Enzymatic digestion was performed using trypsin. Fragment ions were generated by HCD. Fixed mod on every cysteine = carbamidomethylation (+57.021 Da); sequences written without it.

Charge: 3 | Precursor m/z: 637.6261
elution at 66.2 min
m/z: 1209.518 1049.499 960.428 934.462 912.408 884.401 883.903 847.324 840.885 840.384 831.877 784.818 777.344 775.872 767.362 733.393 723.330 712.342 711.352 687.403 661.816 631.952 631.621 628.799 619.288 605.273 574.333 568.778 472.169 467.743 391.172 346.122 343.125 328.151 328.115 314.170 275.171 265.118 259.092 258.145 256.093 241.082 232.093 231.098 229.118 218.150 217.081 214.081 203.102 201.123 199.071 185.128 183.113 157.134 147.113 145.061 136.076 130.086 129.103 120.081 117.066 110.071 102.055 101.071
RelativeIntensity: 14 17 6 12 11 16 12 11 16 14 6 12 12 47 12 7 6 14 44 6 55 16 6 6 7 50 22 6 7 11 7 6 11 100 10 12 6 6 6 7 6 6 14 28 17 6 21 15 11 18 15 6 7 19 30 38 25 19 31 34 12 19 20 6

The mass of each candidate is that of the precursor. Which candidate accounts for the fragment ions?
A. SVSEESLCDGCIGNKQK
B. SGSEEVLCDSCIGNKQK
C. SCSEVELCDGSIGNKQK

The answer is B, SGSEEVLCDSCIGNKQK. Ion types: b and y; matched: 5 for A, 17 for B and 5 for C.

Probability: 99%
Annotation: y1 at 147.113 | y2 at 275.171 | y5 at 574.333 | y6 at 687.403 | y8 at 934.462 | y8++ at 467.743 | y9 at 1049.499 | y10 at 1209.518 | y10++ at 605.273 | y11++ at 661.816 | y12++ at 711.352 | y13++ at 775.872 | y14++ at 840.384 | y15++ at 883.903 | y16++ at 912.408 | b2 at 145.061 | b3 at 232.093 | y1-H2O at 129.103 | y1-NH3 at 130.086 | y2-NH3 at 258.145 | y13-NH3++ at 767.362 | y14-NH3++ at 831.877 | b3-H2O at 214.081 | b4-H2O at 343.125 | b5-H2O at 472.169 | a2 at 117.066 | precursor-H2O+++ at 631.621 | precursor-NH3+++ at 631.952 | SE-H2O internal at 199.071 | EV-CO internal at 201.123 | SE internal at 217.081 | EV internal at 229.118 | EE-CO internal at 231.098 | EE-H2O internal at 241.082 | EE internal at 259.092 | SEE-H2O internal at 328.115 | SEE internal at 346.122 | Q immonium at 101.071 | E immonium at 102.055 | y14++ 13C at 840.885 | y15++ 13C at 884.401